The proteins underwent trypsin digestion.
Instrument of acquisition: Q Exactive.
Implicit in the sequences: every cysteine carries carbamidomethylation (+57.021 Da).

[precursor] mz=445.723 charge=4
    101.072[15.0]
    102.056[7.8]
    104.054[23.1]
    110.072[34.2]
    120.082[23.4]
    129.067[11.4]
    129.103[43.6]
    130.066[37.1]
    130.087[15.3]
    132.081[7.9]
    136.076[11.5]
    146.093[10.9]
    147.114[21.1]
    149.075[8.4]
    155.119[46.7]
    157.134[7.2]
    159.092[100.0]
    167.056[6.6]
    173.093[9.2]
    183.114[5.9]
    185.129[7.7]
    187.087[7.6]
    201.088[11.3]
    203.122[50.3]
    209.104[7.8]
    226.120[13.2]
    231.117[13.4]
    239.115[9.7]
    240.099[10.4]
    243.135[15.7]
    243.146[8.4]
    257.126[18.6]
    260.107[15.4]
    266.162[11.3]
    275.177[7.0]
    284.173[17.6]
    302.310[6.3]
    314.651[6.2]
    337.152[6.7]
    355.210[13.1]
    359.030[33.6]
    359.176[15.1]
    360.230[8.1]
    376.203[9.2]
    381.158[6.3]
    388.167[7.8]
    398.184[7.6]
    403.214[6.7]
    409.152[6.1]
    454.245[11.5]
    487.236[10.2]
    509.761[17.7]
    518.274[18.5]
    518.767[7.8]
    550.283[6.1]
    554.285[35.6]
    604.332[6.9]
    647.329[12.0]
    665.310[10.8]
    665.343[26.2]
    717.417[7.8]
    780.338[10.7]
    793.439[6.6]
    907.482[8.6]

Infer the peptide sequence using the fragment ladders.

The precursor, m/z 445.723 with charge state 4+, has neutral mass 1778.863 Da.

Starting from water plus a proton (19.018), the y series reads from the C-terminus:
y1 147.114: +128.096 = K
y2 284.173: +137.059 = H
y3 355.210: +71.037 = A
y4 518.274: +163.064 = Y
y5 665.343: +147.069 = F
y6 793.439: +128.096 = K
y7 907.482: +114.043 = N
Going from the last y ion to the whole peptide (MH+): 872.39 = residues left unassigned

b ions read from the N-terminal end; the starting point is a proton (1.007):
b2 231.117: +230.110 = possibly E + T, or M + V
b3 359.176: +128.059 = Q
b4 487.236: +128.060 = Q

b 487.236 plus y 907.482 differs from the neutral mass plus two protons by 386.16 = residues left unassigned

That gives <230.110>QQ<386.16>NKFYAHK; these steps do not settle the rest.

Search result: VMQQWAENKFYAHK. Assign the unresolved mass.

The gap of 230.110 is VM, calculated 230.109.
The gap of 386.16 is WAE, calculated 386.159.
Its calculated mass is 1778.856 Da, and the precursor gives 1778.863.

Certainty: 99%
Fragment matches: imm Q (101.072); imm E (102.056); imm M (104.054); imm H (110.072); imm F (120.082); y1-H2O (129.103); y1-NH3 (130.087); imm Y (136.076); y1 (147.114); imm W (159.092); int AE-CO (173.093); int AE (201.088); a2 (203.122); int AH (209.104); b2 (231.117); int NK (243.146); int QQ (257.126); int MQ (260.107); y2-H2O (266.162); y2 (284.173); y3 (355.210); b3 (359.176); int MQQ (388.167); y7^2 (454.245); b4 (487.236); y8-H2O^2 (509.761); y4 (518.274); y8^2 (518.767); y9^2 (554.285); y10^2 (647.329); y5 (665.343); y6 (793.439); y7 (907.482)